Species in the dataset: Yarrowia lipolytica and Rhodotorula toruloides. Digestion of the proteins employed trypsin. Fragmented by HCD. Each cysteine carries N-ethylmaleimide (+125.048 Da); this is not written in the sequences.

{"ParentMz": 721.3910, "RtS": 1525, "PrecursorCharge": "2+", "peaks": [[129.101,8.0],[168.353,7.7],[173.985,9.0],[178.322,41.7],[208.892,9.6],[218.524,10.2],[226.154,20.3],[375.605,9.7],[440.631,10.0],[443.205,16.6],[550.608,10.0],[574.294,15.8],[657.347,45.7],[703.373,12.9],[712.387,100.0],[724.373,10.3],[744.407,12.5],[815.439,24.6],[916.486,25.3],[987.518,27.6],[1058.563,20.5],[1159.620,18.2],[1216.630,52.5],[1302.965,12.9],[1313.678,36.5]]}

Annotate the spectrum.
- y6, 574.294
- y8, 744.407
- y9, 815.439
- y10, 916.486
- y11, 987.518
- y12, 1058.563
- y13, 1159.620
- y14, 1216.630
- y15, 1313.678
- y15++, 657.347
- b2, 226.154
- precursor-H2O++, 712.387

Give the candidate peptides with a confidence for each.
KPGTAATAGLGAEAAR [0.99]

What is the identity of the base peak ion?
Peak at m/z 712.387, assigned precursor-H2O++: the whole peptide after loss of water.

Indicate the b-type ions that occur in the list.
b2.

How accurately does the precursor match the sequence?
The calculated m/z equals 721.3915; accordingly, the error equals -0.7 ppm.

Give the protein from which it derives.
Uncharacterized protein (FGENESH: predicted gene_5.58, A0A0K3CDI3, Rhodotorula toruloides), residues 1821 to 1836; the same sequence is also encoded elsewhere (other genes: 2).